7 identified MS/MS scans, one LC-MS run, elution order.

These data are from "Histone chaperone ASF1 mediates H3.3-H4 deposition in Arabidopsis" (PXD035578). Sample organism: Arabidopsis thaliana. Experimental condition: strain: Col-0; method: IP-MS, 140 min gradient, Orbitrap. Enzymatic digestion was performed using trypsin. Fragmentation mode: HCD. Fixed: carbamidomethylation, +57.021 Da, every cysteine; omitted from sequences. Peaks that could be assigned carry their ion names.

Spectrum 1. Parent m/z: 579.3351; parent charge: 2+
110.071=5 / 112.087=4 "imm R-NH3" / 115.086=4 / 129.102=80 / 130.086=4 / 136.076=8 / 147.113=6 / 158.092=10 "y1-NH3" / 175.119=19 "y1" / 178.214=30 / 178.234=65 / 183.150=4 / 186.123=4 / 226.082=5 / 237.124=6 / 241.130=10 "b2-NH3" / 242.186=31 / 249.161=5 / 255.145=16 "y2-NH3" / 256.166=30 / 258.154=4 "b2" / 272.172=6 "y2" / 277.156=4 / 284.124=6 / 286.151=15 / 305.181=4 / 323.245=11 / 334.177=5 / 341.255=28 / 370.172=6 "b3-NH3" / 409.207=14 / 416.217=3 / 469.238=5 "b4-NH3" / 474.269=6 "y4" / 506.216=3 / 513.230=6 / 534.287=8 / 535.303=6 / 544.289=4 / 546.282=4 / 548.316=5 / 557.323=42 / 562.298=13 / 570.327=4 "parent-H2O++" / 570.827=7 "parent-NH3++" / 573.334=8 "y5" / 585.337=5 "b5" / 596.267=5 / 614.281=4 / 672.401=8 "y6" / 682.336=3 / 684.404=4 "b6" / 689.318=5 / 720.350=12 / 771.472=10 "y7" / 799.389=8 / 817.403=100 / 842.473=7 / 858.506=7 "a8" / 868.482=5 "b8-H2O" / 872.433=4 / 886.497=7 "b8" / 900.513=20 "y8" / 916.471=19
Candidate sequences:
* TREVVVTTPR (prob. 99%)
Explained intensity: 21% | Bond coverage: 7 of 9

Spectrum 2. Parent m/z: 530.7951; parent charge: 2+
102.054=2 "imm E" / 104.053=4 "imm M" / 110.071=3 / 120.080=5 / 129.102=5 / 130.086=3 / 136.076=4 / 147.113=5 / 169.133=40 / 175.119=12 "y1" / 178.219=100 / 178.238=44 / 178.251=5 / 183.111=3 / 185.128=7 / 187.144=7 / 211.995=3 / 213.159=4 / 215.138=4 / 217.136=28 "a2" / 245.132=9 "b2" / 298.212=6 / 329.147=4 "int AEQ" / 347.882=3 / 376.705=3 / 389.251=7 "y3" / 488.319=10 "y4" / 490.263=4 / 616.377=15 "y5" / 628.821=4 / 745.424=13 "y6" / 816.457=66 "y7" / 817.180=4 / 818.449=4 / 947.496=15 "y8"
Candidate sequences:
* LMAEQVTLR (prob. 99%)
Explained intensity: 41% | Bond coverage: 7 of 8

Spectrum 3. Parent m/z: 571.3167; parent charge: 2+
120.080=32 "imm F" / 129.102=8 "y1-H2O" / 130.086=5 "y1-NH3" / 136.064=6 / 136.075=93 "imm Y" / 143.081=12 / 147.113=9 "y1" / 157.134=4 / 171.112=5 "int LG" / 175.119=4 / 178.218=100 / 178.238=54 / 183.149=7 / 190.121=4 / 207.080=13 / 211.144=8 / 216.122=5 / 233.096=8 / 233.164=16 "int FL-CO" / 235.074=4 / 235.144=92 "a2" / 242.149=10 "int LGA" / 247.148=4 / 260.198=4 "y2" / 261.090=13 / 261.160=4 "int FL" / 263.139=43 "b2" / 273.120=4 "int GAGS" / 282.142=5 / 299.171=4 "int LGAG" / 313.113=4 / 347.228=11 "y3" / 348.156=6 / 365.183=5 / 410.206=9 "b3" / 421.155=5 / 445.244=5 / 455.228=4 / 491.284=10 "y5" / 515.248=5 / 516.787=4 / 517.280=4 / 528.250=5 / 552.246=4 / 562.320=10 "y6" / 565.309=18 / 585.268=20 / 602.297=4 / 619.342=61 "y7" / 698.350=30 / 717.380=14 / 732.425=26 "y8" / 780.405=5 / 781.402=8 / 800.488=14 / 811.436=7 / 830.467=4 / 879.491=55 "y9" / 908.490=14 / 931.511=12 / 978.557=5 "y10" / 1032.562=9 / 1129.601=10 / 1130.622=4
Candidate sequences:
* YVFLGAGSSLK (prob. 99%)
Explained intensity: 52% | Bond coverage: 9 of 10

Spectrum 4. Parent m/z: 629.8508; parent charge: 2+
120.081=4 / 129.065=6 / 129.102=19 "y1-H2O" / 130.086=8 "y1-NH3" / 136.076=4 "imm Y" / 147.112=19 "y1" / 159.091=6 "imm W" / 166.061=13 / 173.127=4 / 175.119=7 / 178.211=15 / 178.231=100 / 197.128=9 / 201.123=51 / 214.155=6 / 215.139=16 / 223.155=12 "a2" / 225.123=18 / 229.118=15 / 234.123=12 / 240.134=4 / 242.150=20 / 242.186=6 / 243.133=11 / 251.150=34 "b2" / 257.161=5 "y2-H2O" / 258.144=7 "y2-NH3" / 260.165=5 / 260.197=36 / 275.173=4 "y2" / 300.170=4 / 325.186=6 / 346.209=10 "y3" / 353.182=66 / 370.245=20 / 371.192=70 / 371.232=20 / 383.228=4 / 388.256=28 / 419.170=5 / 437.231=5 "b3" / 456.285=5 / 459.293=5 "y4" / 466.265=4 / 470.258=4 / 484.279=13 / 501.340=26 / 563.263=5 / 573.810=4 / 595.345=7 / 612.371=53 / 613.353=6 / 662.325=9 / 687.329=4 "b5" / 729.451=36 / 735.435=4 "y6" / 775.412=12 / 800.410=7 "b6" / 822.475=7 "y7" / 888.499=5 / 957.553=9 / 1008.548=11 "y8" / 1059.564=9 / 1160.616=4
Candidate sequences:
* LHWSYLLAQK (prob. 99%)
Explained intensity: 18% | Bond coverage: 8 of 9

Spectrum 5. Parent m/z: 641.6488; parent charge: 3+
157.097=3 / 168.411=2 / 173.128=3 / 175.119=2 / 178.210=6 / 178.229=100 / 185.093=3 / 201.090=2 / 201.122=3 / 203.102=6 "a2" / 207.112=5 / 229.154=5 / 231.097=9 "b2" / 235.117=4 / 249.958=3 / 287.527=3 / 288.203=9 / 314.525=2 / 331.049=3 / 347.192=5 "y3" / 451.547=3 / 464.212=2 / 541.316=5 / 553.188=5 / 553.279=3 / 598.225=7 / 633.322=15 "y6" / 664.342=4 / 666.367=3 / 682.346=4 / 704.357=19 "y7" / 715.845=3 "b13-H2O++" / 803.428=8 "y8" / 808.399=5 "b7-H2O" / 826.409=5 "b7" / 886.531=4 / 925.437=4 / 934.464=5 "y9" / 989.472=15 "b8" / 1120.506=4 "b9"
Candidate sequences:
* TEFPHTLYMVAGTQAEK (prob. 90%)
Explained intensity: 33% | Bond coverage: 7 of 16

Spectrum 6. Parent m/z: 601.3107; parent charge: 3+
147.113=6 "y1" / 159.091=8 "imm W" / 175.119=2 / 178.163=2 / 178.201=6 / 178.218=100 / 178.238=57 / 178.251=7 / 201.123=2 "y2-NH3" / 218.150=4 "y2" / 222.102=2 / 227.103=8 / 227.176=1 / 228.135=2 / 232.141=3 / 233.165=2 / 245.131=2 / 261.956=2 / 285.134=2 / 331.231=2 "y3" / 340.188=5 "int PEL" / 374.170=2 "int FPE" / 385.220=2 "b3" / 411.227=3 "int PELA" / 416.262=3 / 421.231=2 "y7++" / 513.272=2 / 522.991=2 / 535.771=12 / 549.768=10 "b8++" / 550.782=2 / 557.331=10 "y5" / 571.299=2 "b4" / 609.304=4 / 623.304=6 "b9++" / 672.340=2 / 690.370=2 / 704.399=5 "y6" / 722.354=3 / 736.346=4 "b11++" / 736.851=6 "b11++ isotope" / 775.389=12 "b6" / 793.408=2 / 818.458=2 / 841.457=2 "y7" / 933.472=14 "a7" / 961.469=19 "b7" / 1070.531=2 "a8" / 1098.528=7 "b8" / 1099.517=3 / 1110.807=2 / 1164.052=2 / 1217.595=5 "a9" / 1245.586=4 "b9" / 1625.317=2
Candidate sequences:
* VREWFGWHFPELAK (prob. 99%)
Explained intensity: 37% | Bond coverage: 9 of 13

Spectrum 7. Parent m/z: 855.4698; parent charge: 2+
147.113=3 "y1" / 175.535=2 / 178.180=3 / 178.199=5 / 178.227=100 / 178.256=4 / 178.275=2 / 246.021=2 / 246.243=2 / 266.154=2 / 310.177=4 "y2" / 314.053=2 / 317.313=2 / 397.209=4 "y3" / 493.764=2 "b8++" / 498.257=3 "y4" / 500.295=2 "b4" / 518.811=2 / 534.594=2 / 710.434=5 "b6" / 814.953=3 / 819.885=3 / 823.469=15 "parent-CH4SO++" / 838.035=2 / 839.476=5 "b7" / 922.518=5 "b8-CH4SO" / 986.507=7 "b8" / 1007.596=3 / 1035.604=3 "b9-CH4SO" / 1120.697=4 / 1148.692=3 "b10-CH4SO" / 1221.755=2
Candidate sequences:
* RVIMPLEM(ox)ILTSYK (prob. 99%)
Explained intensity: 29% | Bond coverage: 8 of 13